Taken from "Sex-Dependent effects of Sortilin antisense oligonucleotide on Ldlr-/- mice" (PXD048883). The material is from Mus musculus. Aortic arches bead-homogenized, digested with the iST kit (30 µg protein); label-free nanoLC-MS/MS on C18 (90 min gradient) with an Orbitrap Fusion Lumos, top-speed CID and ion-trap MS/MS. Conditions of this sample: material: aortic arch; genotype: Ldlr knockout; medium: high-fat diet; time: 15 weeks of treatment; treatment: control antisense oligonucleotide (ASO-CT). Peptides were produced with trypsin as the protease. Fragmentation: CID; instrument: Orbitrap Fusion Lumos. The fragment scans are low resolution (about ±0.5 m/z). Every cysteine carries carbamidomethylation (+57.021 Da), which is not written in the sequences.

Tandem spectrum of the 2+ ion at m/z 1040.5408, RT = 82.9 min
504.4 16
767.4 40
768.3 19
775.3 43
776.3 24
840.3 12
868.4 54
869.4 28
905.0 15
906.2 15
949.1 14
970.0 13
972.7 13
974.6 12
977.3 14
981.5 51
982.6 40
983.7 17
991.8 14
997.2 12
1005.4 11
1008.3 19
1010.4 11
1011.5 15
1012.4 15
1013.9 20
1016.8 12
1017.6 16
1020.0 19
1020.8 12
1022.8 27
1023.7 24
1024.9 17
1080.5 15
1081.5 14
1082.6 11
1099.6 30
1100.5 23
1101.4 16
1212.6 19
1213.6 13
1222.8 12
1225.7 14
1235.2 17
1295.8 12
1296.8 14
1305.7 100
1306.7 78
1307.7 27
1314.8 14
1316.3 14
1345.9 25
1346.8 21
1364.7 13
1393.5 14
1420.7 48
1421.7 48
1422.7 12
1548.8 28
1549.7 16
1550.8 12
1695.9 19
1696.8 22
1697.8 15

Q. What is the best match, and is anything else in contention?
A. SALLFQDPQVLTGTETFGR (99%)

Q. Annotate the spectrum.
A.
767.4	y7
868.4	y8
981.5	y9
1080.5	y10
1305.7	y12
1420.7	y13
1548.8	y14
1695.9	y15
905.0	y16++
997.2	y18++
775.3	b7
1099.6	b10
1212.6	b11
504.4	a5
768.3	y7 iso1
776.3	b7 iso1
869.4	y8 iso1
982.6	y9 iso1
1100.5	b10 iso1
1213.6	b11 iso1
1306.7	y12 iso1
1421.7	y13 iso1
1549.7	y14 iso1
1696.8	y15 iso1

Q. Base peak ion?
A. The identity of the m/z 1305.7 peak is y12: the last 12 residues (PQVLTGTETFGR), charge 1+.

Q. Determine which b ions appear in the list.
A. b7, b10 and b11.